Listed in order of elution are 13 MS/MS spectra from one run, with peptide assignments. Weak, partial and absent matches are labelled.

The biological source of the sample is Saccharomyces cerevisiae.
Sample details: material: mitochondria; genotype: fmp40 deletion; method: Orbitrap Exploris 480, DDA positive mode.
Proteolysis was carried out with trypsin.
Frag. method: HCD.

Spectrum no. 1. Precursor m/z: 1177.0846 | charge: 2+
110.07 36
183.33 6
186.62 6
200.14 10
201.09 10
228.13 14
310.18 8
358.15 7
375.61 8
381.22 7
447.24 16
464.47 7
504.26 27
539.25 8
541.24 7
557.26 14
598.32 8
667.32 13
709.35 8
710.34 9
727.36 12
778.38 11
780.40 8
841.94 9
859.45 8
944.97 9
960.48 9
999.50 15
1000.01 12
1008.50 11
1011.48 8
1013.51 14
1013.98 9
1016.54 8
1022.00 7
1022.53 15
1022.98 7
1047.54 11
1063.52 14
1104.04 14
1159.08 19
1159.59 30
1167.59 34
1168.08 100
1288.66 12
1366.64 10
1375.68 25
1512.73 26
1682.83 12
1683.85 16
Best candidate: QVAEELGIHSHELELYGHYK picked at isotope +1 (fairly high, 90%)
Species: Saccharomyces cerevisiae
Peak labels:
110.07,Imm-H
200.14,a2
201.09,int(AE)
228.13,b2
310.18,y2
358.15,int(YGH)
447.24,y3
504.26,y4
539.25,b5-H2O
557.26,b5
667.32,y5
709.35,b7-H2O
710.34,b7-NH3
727.36,b7
778.38,b14-NH3++
780.40,y6
944.97,b17-NH3++
960.48,b9-NH3
1022.00,b18++
1022.53,y8
1104.04,y19-NH3++
1167.59,p-H2O++
1168.08,p-NH3++
1375.68,y11
1512.73,y12
1682.83,y14

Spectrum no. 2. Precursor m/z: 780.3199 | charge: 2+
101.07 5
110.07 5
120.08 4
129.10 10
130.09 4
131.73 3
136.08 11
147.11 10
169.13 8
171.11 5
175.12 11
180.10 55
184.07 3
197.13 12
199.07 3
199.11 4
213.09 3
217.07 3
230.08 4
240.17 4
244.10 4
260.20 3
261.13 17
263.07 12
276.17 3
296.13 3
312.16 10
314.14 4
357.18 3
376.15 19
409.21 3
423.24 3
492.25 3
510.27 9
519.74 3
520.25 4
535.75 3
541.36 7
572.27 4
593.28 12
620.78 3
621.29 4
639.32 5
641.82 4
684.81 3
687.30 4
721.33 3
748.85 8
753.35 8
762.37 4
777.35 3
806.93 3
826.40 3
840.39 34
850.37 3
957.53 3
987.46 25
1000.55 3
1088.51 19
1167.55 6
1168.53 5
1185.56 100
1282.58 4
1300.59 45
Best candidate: NDSTEYYN[Deamidated]YFDK (medium, 75%)
Peak labels:
120.08,Imm-F
129.10,y1-H2O
130.09,y1-NH3
136.08,Imm-Y
147.11,y1
230.08,b2
409.21,y3
572.27,y4
687.30,y5
850.37,y6

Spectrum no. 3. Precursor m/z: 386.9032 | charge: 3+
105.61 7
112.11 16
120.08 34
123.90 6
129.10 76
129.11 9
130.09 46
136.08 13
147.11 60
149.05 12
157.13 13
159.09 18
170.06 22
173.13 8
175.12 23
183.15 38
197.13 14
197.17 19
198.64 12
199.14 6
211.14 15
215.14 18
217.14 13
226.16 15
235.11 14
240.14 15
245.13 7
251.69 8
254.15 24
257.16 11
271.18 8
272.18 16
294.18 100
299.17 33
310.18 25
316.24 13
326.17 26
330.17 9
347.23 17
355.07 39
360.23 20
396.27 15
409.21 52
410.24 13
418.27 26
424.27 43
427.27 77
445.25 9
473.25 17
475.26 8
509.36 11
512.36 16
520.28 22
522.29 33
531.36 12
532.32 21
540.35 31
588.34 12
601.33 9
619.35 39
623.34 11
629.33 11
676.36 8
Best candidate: KQGLLPLN[Deamidated]FK (high, 99%)
Precursor error: +6.0 ppm; Species: Saccharomyces cerevisiae
Peak labels:
120.08,Imm-F
129.10,y1-H2O
130.09,y1-NH3
147.11,y1
240.14,b2-NH3
257.16,b2
294.18,y2
299.17,int(QGL)
310.18,y5++
326.17,int(PLN[Deamidated])
409.21,y3
410.24,b4-NH3
427.27,b4
473.25,int(PLN[Deamidated]F)
512.36,a5
522.29,y4
540.35,b5
619.35,y5

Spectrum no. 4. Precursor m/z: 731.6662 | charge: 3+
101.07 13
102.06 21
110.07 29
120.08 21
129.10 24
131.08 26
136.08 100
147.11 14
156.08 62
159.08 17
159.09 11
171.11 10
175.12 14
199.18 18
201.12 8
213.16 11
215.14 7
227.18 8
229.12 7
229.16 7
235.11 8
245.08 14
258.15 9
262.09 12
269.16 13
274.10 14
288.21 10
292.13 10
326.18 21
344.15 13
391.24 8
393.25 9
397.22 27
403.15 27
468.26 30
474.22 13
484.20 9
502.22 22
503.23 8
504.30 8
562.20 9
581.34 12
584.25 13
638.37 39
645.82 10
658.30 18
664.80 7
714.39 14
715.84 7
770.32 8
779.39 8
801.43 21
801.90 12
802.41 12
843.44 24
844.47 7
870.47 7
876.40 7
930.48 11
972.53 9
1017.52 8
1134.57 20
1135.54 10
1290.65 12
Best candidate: SADEVINM[Oxidation]ANDSEYGLAAGIH (high, 99%)
Precursor error: +3.5 ppm; Species: Saccharomyces cerevisiae
Peak labels:
102.06,Imm-E
110.07,Imm-H
131.08,a2
136.08,Imm-Y
156.08,y1
159.08,b2
171.11,int(GL)
201.12,int(EV-CO)
213.16,int(VI)
229.12,int(EV)
245.08,int(DE)
262.09,int(NM[Oxidation])
269.16,y2
274.10,b3
326.18,y3
344.15,int(DEV)
397.22,y4
403.15,b4
468.26,y5
474.22,a5
484.20,b5-H2O
502.22,b5
581.34,y6
638.37,y7
801.43,y8
930.48,y9
1017.52,y10

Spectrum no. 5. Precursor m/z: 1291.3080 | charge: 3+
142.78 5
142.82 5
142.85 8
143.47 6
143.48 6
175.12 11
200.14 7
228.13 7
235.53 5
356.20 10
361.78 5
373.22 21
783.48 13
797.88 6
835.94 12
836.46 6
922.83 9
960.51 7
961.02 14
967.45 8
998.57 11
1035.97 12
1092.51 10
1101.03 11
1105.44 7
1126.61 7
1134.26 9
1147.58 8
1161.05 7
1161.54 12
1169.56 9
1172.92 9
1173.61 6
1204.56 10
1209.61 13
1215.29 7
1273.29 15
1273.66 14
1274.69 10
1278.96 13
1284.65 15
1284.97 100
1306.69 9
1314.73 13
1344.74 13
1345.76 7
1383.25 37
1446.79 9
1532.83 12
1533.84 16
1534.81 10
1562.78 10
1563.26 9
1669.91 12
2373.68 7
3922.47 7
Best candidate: QVQDFEENDHPNRVLEHLHSTAFQNTPLSLPTR picked at isotope +2 (fairly high, 90%)
Species: Saccharomyces cerevisiae
Peak labels:
175.12,y1
200.14,a2
228.13,b2
356.20,b3
373.22,y3
783.48,y7
960.51,y17++
961.02,y17++ 13C
967.45,b16-NH3++
998.57,y9
1035.97,b17-NH3++
1092.51,b18-NH3++
1101.03,b18++
1105.44,b9
1126.61,y10
1161.05,b19-NH3++
1161.54,b19-NH3++ 13C
1169.56,b19++
1204.56,b20-NH3++
1284.65,p-H2O+++
1284.97,p-NH3+++
1314.73,y23++
1344.74,y12
1383.25,y24++
1532.83,y14
1533.84,y14 13C

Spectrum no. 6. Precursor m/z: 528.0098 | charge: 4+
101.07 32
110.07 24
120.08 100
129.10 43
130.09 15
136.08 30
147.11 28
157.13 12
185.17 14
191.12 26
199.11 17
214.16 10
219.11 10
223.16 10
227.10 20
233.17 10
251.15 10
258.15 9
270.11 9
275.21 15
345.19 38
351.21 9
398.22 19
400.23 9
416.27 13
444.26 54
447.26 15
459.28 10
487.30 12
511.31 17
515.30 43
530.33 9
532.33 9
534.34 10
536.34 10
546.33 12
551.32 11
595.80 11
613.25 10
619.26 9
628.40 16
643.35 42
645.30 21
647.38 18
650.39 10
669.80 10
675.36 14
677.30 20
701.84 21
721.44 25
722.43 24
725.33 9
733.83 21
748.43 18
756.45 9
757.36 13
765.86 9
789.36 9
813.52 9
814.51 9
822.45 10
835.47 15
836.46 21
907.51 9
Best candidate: RSTVAQLVQTLEQHDAM[Oxidation]K plus a calcium ion in place of two protons (+37.947 Da), site not determined (low, 40%)
Peak labels:
101.07,Imm-Q
110.07,Imm-H
129.10,y1-H2O
130.09,y1-NH3
147.11,y1
258.15,b5++
345.19,b3
416.27,a4
444.26,b4
487.30,a5
515.30,b5
643.35,b6
645.30,y11-CH4SO++
677.30,y11++
701.84,y12-CH4SO++
725.33,y12-NH3++
733.83,y12++
789.36,y13-NH3++

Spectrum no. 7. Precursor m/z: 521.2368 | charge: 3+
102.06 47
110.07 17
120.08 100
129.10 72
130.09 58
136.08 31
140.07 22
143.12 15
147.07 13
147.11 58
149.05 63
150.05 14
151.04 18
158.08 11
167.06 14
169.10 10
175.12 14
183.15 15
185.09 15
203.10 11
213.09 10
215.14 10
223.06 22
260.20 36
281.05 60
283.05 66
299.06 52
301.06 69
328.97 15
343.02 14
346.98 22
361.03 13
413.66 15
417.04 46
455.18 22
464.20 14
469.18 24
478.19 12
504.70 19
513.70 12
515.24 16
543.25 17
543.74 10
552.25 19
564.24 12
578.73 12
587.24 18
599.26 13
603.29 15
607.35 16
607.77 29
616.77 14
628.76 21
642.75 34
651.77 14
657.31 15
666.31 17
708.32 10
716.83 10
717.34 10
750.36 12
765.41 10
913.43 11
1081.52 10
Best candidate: ETVELESEAFELK plus a calcium ion in place of two protons (+37.947 Da), site not determined (fairly high, 90%)
Species: Saccharomyces cerevisiae
Peak labels:
102.06,a1
120.08,Imm-F
129.10,y1-H2O
130.09,y1-NH3
147.11,y1
203.10,a2
213.09,b2-H2O
260.20,y2
515.24,p-H2O+++
543.25,y9-H2O++
543.74,y9-NH3++
552.25,y9++
607.35,y5
607.77,y10-H2O++
616.77,y10++
657.31,y11-H2O++
666.31,y11++
708.32,y12-NH3++
716.83,y12++

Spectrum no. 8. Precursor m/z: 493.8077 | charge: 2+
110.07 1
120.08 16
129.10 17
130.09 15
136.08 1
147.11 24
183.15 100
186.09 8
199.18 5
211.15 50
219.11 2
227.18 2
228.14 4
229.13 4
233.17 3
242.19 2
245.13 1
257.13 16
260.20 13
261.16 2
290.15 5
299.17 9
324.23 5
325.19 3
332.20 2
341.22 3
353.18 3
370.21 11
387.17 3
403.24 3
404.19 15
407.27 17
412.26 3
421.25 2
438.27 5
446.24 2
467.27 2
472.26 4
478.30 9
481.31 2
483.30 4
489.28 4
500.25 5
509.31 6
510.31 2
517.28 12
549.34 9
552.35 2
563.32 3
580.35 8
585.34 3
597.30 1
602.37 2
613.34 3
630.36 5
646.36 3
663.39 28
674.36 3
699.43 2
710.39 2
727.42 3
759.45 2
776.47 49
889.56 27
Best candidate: PLINAAFLK (high, 99%)
Precursor error: +4.9 ppm; Species: Saccharomyces cerevisiae
Peak labels:
120.08,Imm-F
129.10,y1-H2O
130.09,y1-NH3
147.11,y1
183.15,a2
186.09,int(NA)
199.18,int(LI-CO)
211.15,b2
219.11,int(AF)
227.18,int(LI)
228.14,int(IN)
233.17,int(FL-CO)
242.19,y2-H2O
257.13,int(NAA)
260.20,y2
261.16,int(FL)
290.15,int(AAF)
299.17,int(INA)
324.23,b3
332.20,y6++
341.22,int(LIN)
370.21,int(INAA)
403.24,int(AAFL)
404.19,int(NAAF)
407.27,y3
412.26,int(LINA)
421.25,b4-NH3
438.27,b4
478.30,y4
481.31,a5
509.31,b5
549.34,y5
552.35,a6
563.32,b6-NH3
580.35,b6
646.36,y6-NH3
663.39,y6
699.43,a7
710.39,b7-NH3
727.42,b7
759.45,y7-NH3
776.47,y7
889.56,y8

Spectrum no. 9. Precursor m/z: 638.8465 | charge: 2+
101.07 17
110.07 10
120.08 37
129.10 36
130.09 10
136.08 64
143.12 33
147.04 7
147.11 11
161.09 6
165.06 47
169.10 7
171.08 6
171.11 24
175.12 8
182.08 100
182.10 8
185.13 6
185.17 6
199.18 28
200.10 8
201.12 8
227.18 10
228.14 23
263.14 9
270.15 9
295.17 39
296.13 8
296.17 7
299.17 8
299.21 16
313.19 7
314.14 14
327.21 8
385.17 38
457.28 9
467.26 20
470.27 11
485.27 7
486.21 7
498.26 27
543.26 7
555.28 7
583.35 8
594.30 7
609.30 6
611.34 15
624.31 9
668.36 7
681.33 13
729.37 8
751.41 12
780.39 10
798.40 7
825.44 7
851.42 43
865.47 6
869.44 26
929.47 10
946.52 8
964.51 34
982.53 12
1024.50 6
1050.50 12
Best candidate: GLGVGTPSEALLY (high, 99%)
Precursor error: +5.8 ppm; Species: Saccharomyces cerevisiae
Peak labels:
136.08,Imm-Y
143.12,a2
171.11,b2
182.08,y1
185.13,int(AL)
199.18,int(LL-CO)
227.18,int(LL)
228.14,b3
295.17,y2
296.13,int(PSE-H2O)
299.21,a4
314.14,int(PSE)
327.21,b4
385.17,int(PSEA)
457.28,a6
467.26,b6-H2O
485.27,b6
498.26,int(PSEAL)
780.39,b9-H2O
798.40,b9
869.44,b10
964.51,b11-H2O
982.53,b11

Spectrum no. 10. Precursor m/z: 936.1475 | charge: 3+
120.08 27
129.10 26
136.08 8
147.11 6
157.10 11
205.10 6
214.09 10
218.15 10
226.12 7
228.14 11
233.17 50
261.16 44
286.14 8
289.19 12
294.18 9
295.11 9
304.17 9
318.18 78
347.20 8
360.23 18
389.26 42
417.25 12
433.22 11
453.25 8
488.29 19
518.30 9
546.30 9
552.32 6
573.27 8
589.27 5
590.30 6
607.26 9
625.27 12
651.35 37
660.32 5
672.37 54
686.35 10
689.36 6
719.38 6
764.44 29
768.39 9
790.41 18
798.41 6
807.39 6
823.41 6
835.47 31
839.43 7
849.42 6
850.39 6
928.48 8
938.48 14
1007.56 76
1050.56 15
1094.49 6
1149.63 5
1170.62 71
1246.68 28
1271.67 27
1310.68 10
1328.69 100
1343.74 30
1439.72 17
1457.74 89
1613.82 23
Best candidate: FM[Oxidation]TTQPQLNVTDAPPVLFTVQDTAR (fairly high, 90%)
Precursor error: +7.1 ppm; Species: Saccharomyces cerevisiae
Peak labels:
120.08,Imm-F
295.11,b2
347.20,y3
573.27,y5-NH3
607.26,b5-H2O
625.27,b5
672.37,y12++
689.36,y6
790.41,y7
850.39,b7
1050.56,y9
1149.63,y10
1246.68,y11
1343.74,y12
1613.82,y15-NH3

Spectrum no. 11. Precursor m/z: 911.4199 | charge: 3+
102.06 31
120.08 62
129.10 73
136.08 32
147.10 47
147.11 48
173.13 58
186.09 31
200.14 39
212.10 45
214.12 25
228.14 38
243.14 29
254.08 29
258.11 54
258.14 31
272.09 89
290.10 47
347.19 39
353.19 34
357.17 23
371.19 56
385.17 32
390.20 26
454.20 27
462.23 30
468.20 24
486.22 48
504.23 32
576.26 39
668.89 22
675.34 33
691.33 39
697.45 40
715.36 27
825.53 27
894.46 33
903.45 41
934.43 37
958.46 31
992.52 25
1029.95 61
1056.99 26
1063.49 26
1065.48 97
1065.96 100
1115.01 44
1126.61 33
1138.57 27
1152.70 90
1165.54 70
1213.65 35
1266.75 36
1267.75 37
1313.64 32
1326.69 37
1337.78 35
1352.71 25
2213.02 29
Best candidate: DSSITVAGSSGLSENEIEQMVNDAEK with a sodium ion in place of a proton (+21.982 Da) (unlocalised) (low, 40%)
Peak labels:
102.06,Imm-E
129.10,y1-H2O
147.11,y1
228.14,int(VAG)
258.14,y2-H2O
272.09,b3-H2O
290.10,b3
347.19,y3
353.19,int(IEQ-H2O)
371.19,int(IEQ)
385.17,b4-H2O
462.23,y4
486.22,b5-H2O
504.23,b5
576.26,y5
675.34,y6
934.43,y8
1029.95,y19++
1063.49,y9
1065.48,y20++
1115.01,y21++
1165.54,y22++

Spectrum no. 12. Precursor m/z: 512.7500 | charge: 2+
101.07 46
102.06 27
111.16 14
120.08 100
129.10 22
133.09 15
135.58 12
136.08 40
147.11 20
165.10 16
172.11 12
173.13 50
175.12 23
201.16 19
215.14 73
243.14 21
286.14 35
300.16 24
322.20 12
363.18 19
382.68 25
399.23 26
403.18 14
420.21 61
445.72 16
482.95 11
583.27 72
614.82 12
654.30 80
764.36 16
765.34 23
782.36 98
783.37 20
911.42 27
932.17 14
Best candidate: LEQAYGGMR (high, 99%)
Precursor error: +4.6 ppm; Species: Saccharomyces cerevisiae
Peak labels:
101.07,Imm-Q
102.06,Imm-E
136.08,Imm-Y
175.12,y1
215.14,a2
243.14,b2
363.18,y3
403.18,y4-NH3
420.21,y4
583.27,y5
654.30,y6
765.34,y7-NH3
782.36,y7
911.42,y8

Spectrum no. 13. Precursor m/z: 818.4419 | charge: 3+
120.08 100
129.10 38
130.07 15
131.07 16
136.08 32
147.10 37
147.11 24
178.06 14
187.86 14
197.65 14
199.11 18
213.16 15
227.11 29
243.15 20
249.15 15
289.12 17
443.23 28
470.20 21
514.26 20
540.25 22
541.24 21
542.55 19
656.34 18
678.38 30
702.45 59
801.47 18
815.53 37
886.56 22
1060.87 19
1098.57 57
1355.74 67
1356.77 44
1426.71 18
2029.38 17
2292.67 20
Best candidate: QAFLADQN[Ammonia-loss]KVPENEAILLDTLK (very low, 15%) or QAFLADQ[Ammonia-loss]NKVPENEAILLDTLK (very low, 10%) or Q[Ammonia-loss]AFLADQNKVPENEAILLDTLK (very low, 10%)
Positional isomers that this scan does not fully resolve.
Peak labels under the best match:
120.08,Imm-F
129.10,y1-H2O
147.11,y1
199.11,int(PE-CO)
227.11,int(PE)
443.23,b4-NH3
514.26,b5-NH3
678.38,y12++
702.45,y6
815.53,y7
886.56,y8
1098.57,b10
1355.74,y12